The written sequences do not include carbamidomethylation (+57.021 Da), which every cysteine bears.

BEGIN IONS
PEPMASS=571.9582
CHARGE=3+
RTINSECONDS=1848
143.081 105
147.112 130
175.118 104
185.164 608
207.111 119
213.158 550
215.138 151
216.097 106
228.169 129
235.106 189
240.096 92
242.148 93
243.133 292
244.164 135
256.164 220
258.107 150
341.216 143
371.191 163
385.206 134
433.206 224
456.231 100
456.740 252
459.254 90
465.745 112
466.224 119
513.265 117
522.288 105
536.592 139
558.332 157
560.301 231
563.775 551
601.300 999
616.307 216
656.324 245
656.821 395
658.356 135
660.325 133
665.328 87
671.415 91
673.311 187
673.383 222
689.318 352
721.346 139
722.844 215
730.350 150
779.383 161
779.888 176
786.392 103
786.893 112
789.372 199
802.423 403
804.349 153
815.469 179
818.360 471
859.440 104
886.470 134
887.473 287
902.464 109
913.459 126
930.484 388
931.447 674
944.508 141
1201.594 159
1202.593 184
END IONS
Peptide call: unassigned

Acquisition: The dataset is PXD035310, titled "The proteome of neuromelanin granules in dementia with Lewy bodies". Organism(s): Homo sapiens. The digesting enzyme was trypsin. MS/MS on Orbitrap Fusion Lumos, fragmentation by HCD.